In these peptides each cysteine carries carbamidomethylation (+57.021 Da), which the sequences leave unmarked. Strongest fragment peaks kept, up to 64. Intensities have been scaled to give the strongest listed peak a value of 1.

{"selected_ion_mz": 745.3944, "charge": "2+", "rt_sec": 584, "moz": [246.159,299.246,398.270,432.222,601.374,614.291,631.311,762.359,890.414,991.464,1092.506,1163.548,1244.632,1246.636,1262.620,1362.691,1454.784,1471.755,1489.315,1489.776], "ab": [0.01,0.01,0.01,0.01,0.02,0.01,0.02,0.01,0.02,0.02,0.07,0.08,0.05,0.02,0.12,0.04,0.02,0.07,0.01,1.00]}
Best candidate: KVVATTQMQAADAR
Reliability: secure, 99%
Theoretical neutral mass: 1488.7719 Da
Precursor mass error: +1.6 ppm
Protein: Aminopeptidase N (ANPEP, P15144)
Protein positions: 205-218
Explained peaks: y2 246.16 | a3 299.25 | b4 398.27 | y4 432.22 | y6-NH3 614.29 | y6 631.31 | y7 762.36 | y8 890.41 | y9 991.46 | y10 1092.51 | y11 1163.55 | b12 1244.63 | y12 1262.62 | prec 1489.78

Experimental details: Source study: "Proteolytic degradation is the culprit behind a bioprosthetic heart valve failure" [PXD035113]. The sample was sourced from Homo sapiens. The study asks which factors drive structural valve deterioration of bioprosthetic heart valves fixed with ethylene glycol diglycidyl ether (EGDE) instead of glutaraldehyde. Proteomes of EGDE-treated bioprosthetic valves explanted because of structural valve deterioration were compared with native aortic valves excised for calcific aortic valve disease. Peptides were generated by digestion with trypsin. The spectra were recorded on maXis.